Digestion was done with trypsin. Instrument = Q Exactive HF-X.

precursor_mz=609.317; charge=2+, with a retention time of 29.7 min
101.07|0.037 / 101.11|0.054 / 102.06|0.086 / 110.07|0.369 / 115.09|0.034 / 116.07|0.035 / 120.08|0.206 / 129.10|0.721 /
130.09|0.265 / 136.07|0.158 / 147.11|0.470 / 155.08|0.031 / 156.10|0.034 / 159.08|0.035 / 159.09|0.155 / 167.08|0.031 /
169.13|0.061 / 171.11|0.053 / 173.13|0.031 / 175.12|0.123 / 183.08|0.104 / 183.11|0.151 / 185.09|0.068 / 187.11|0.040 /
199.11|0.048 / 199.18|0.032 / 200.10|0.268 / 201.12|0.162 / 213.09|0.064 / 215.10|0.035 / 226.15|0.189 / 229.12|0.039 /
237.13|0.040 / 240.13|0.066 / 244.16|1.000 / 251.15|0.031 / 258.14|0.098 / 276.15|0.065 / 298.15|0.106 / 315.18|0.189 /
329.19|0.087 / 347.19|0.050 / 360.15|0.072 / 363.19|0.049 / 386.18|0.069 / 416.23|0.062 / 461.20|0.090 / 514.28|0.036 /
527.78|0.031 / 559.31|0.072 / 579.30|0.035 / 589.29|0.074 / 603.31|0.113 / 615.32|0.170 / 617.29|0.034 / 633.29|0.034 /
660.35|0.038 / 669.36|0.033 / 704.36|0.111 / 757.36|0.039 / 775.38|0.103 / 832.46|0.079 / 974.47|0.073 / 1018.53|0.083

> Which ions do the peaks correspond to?
147.11 = y1+; 244.16 = y2+; 603.31 = y5+; 704.36 = y6+; 832.46 = y7+; 1018.53 = y8+; 200.10 = b2+; 386.18 = b3+; 514.28 = b4+; 615.32 = b5+; 974.47 = b8+; 129.10 = y1-H2O+; 130.09 = y1-NH3+; 226.15 = y2-H2O+; 183.08 = b2-NH3+; 171.11 = int(TP-CO); 185.09 = int(DP-CO); 199.11 = int(TP); 213.09 = int(DP); 315.18 = int(WK); 360.15 = int(PFD); 416.23 = int(WKT); 461.20 = int(TPFD); 101.07 = Imm-Q; 101.11 = Imm-K; 120.08 = Imm-F; 159.09 = Imm-W

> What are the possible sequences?
  AQWKTPFDPK (99%)

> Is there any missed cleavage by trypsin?
The peptide has 1, after K4.

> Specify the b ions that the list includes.
b2, b3, b4, b5 and b8.

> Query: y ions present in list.
y1, y2, y5, y6, y7 and y8.